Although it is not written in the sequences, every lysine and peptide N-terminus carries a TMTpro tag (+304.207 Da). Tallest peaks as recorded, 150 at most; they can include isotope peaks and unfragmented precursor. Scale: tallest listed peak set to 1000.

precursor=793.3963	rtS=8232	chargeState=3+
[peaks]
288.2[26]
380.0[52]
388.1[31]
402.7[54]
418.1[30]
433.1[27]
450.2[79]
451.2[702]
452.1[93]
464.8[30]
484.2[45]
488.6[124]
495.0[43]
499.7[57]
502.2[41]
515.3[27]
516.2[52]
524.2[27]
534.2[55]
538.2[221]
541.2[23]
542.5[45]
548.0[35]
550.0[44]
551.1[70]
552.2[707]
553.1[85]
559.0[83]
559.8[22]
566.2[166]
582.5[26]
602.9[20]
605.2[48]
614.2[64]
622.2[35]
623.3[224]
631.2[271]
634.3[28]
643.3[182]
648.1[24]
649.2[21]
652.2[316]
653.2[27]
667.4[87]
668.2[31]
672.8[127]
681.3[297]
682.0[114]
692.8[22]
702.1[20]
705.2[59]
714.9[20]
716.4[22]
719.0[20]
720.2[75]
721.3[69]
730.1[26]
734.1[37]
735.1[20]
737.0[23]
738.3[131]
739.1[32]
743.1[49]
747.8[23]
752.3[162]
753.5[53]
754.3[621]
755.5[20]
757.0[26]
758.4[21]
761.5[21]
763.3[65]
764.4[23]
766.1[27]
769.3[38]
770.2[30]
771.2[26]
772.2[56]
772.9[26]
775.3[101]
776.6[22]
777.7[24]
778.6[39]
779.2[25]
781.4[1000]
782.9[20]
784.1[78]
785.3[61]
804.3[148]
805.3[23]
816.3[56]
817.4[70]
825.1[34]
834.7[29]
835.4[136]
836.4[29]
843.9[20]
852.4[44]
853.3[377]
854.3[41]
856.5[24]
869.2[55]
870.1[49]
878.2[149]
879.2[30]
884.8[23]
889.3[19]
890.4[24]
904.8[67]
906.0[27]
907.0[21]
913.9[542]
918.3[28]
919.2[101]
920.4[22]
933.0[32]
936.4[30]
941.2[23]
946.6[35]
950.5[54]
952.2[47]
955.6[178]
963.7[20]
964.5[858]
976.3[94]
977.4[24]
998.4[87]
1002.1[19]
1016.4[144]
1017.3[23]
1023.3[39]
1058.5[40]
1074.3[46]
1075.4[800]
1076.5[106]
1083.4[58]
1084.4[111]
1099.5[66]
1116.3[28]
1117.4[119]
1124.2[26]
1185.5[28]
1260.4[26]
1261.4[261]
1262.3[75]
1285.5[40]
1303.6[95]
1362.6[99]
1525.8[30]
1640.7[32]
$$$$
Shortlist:
- NDNGVDGVWTYDDATK 0.99
Modified residues: only the fixed ones
Molecular formula: C91[13C]14H158N22[15N]4O36
Monoisotopic mass: 2377.1683 Da
Intensity explained: 60%
Source protein: Immunoglobulin G-binding protein G (spg, P06654)
Location: 331-346
Species: Streptococcus sp.
Peptide ends: one end was not made by the enzyme
Ions assigned: y1 451.2; y1 M+1 452.1; b7++ 488.6; b8++ 538.2; y2 552.2; y2 M+1 553.1; y3 623.3; b9++ or b3-NH3 631.2; y8-H2O++ 643.3; b3 648.1; y8++ 652.2; b10-H2O++ 672.8; b10++ 682.0; b4 705.2; y4 738.3; b11-H2O++ 754.3; b5 804.3; b5 M+1 805.3; y5-H2O 835.4; y5 853.3; y5 M+1 854.3; b13++ 878.2; b14++ 913.9; b6 919.2; b6 M+1 920.4; b15-H2O++ 955.6; b15++ 964.5; b7 976.3; b7 M+1 977.4; y6-H2O 998.4; y6 1016.4; y6 M+1 1017.3; b8 1075.4; b8 M+1 1076.5; y7 1117.4; b9 1261.4; b9 M+1 1262.3; y8 1303.6; b10 1362.6

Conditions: The sample was taken from Mus musculus. Experimental condition: strain: E14 embryonic stem cells, DPY30-mAID; material: cells; extract: immunoprecipitate; mixed conditions: vehicle (DMSO) 0 h and auxin 8 h; anti-RNA polymerase II and IgG control pull-downs. Protein cleavage by trypsin. Spectra from Orbitrap Fusion Lumos, fragmentation method CID. Low-resolution MS/MS; allow 0.5 m/z on fragment masses.